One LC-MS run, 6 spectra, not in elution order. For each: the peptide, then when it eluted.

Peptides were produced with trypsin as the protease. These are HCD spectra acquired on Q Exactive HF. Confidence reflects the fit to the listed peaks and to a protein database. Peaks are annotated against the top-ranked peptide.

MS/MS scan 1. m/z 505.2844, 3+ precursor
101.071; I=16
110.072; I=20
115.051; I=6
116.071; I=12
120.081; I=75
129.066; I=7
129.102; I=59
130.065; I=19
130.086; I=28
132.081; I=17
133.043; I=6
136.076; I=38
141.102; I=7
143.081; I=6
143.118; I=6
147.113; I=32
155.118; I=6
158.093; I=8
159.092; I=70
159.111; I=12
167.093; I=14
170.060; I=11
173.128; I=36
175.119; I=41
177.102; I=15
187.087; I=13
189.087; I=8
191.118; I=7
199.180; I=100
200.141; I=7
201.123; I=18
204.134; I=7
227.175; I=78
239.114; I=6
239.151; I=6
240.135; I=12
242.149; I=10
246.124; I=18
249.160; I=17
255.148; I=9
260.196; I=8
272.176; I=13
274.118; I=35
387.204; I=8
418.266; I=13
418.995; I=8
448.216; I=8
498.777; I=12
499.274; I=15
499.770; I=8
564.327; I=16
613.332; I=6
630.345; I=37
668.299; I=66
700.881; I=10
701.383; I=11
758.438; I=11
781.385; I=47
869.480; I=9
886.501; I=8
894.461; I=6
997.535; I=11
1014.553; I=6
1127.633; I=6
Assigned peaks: 147.113 y1 | 260.196 y2 | 418.266 y4 | 630.345 y6 | 758.438 y7 | 886.501 y8 | 1014.553 y9 | 1127.633 y10 | 564.327 y10^2+ | 700.881 y12^2+ | 201.123 b2 | 387.204 b3 | 129.102 y1-H2O | 130.086 y1-NH3 | 869.480 y8-NH3 | 997.535 y9-NH3 | 498.777 y9-H2O^2+ | 173.128 a2 | 499.274 p-H2O^3+ | 101.071 immonium Q | 159.092 immonium W | 701.383 y12^2+ isotope
Possible peptides:
- LSWLQQKPDGTIK (prob. 99%)
Eluted at 19.3 min

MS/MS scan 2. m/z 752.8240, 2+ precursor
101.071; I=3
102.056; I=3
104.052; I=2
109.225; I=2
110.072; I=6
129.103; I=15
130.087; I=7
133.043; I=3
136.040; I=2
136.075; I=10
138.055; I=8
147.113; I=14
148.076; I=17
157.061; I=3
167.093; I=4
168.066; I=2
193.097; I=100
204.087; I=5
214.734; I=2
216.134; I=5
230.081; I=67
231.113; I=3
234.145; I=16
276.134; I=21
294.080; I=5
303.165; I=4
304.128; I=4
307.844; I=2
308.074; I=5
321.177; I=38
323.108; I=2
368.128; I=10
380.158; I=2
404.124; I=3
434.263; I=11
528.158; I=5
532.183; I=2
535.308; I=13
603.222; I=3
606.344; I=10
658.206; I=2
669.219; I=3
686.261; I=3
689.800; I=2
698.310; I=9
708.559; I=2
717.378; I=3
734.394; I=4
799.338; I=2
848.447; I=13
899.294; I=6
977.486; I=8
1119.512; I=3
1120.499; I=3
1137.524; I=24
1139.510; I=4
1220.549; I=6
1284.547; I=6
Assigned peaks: 147.113 y1 | 234.145 y2 | 321.177 y3 | 434.263 y4 | 535.308 y5 | 606.344 y6 | 848.447 y8 | 977.486 y9 | 1137.524 y10 | 1284.547 y11 | 368.128 b2 | 528.158 b3 | 899.294 b6 | 129.103 y1-H2O | 130.087 y1-NH3 | 216.134 y2-H2O | 303.165 y3-H2O | 717.378 y7-NH3 | 1119.512 y10-H2O | 1120.499 y10-NH3 | 1220.549 y11-CH4SO | 304.128 b2-CH4SO | 193.097 a1 | 308.074 internal-M[Oxidation]C[Carbamidomethyl] | 404.124 internal-C[Carbamidomethyl]EN | 532.183 internal-C[Carbamidomethyl]ENQ | 101.071 immonium Q | 102.056 immonium E | 104.052 immonium M | 133.043 immonium C(cam) | 136.075 immonium Y
Possible peptides:
- [Carbamidomethyl]-YM[Oxidation]C[Carbamidomethyl]ENQATISSK (prob. 85%)
- none of these (prob. 15%)
Eluted at 12.5 min

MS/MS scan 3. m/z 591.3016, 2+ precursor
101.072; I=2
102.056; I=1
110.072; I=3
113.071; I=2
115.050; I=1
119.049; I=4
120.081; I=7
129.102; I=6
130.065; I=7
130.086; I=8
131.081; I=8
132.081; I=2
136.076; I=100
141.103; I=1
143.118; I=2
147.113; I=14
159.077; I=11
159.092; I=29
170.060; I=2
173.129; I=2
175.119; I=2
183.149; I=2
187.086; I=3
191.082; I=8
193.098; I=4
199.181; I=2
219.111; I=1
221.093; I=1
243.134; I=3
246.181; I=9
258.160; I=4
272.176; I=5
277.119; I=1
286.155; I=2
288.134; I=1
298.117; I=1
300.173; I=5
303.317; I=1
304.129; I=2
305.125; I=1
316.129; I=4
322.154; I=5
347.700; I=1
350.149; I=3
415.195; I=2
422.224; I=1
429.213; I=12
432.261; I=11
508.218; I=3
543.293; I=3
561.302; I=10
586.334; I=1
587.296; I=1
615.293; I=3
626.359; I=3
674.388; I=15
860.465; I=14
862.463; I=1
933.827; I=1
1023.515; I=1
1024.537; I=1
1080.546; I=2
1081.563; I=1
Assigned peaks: 147.113 y1 | 246.181 y2 | 432.261 y3 | 561.302 y4 | 674.388 y5 | 860.465 y6 | 1080.546 y8 | 159.077 b2 | 508.218 b4 | 129.102 y1-H2O | 130.086 y1-NH3 | 543.293 y4-H2O | 422.224 y6-NH3^2+ | 304.129 b3-H2O | 131.081 a2 | 193.098 internal-GY-CO | 221.093 internal-GY | 243.134 internal-IE | 258.160 internal-WV-CO | 272.176 internal-WI-CO | 286.155 internal-WV | 288.134 internal-EW-CO | 298.117 internal-EW-H2O | 300.173 internal-WI | 316.129 internal-EW | 322.154 internal-YW-CO | 350.149 internal-YW | 415.195 internal-EWV | 429.213 internal-WIE | 615.293 internal-WIEW | 102.056 immonium E | 136.076 immonium Y | 159.092 immonium W
Possible peptides:
- TGYWIEWVK (prob. 99%)
Eluted at 25.6 min

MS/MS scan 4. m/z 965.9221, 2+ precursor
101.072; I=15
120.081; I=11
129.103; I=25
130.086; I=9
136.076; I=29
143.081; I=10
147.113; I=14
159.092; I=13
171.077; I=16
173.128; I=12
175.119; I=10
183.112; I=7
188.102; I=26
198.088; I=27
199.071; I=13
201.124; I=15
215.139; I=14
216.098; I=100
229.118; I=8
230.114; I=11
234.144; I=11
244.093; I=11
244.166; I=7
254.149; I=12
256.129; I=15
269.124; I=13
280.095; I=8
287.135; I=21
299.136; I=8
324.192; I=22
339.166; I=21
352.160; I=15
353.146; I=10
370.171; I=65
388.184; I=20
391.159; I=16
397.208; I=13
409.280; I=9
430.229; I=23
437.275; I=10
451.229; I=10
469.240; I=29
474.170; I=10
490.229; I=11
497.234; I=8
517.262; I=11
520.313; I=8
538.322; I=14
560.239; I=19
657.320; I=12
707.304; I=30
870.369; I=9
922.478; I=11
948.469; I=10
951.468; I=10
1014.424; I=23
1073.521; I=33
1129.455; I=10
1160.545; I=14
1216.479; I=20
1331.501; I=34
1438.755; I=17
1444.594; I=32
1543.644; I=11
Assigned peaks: 147.113 y1 | 234.144 y2 | 397.208 y3 | 560.239 y4 | 707.304 y5 | 870.369 y6 | 1014.424 y8 | 1129.455 y9 | 1216.479 y10 | 1331.501 y11 | 1444.594 y12 | 216.098 b2 | 287.135 b3 | 388.184 b4 | 129.103 y1-H2O | 130.086 y1-NH3 | 198.088 b2-H2O | 199.071 b2-NH3 | 269.124 b3-H2O | 370.171 b4-H2O | 469.240 b5-H2O | 188.102 a2 | 173.128 internal-TV-CO | 183.112 internal-TV-H2O | 201.124 internal-TV | 229.118 internal-LD | 474.170 internal-YFM[Dioxidation] | 120.081 immonium F | 136.076 immonium Y
Possible peptides:
- NTATVLDSDGSYFM[Dioxidation]YSK (prob. 90%)
Eluted at 21.8 min

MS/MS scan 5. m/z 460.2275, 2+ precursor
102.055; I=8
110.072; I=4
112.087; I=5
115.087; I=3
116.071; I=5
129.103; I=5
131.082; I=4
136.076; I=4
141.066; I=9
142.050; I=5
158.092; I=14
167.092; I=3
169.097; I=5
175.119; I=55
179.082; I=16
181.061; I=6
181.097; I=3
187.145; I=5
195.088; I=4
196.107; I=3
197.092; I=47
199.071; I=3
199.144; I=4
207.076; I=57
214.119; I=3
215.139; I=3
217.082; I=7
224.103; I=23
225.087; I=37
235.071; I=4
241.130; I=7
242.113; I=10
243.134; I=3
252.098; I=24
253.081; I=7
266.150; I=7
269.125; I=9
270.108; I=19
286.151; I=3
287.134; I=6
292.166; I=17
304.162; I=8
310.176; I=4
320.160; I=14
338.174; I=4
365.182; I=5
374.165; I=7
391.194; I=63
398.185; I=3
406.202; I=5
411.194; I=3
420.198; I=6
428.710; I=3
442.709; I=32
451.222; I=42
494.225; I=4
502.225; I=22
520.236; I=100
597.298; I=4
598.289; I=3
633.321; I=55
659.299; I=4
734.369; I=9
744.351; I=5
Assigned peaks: 175.119 y1 | 304.162 y2 | 391.194 y3 | 520.236 y4 | 633.321 y5 | 734.369 y6 | 287.134 b2 | 286.151 y2-H2O | 374.165 y3-NH3 | 502.225 y4-H2O | 269.125 b2-H2O | 270.108 b2-NH3 | 598.289 b5-H2O | 158.092 a1 | 451.222 p-H2O^2+ | 187.145 internal-TL-CO | 199.071 internal-ES-H2O | 215.139 internal-TL | 217.082 internal-ES | 243.134 internal-LE | 102.055 immonium E | 112.087 immonium R-NH3
Possible peptides:
- [Carbamidomethyl]-QTLESER (prob. 90%)
Eluted at 10.8 min

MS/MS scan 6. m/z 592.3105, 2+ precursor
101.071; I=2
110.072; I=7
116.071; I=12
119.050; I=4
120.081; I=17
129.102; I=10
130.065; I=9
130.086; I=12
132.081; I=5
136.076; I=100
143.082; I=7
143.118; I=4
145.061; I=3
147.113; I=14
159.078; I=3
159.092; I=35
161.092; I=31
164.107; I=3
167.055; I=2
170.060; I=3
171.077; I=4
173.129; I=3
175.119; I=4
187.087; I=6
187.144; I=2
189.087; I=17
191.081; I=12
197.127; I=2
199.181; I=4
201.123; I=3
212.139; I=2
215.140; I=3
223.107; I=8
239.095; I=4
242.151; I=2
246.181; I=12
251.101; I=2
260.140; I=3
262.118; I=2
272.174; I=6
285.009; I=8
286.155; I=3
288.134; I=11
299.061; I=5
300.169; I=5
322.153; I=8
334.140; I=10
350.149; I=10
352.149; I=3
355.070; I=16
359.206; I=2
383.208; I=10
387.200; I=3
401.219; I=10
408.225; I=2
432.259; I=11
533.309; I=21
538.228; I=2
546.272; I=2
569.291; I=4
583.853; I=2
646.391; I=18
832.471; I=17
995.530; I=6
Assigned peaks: 147.113 y1 | 246.181 y2 | 432.259 y3 | 533.309 y4 | 646.391 y5 | 832.471 y6 | 995.530 y7 | 189.087 b2 | 352.149 b3 | 538.228 b4 | 129.102 y1-H2O | 130.086 y1-NH3 | 408.225 y6-NH3^2+ | 171.077 b2-H2O | 334.140 b3-H2O | 161.092 a2 | 187.144 internal-IT-CO | 197.127 internal-IT-H2O | 215.140 internal-IT | 223.107 internal-SY-CO | 251.101 internal-SY | 260.140 internal-TW-CO | 272.174 internal-WI-CO | 286.155 internal-WV | 288.134 internal-TW | 300.169 internal-WI | 322.153 internal-YW-CO | 350.149 internal-YW | 383.208 internal-WIT-H2O | 387.200 internal-TWV | 401.219 internal-WIT | 136.076 immonium Y | 159.092 immonium W
Possible peptides:
- TSYWITWVK (prob. 99%)
Eluted at 25.4 min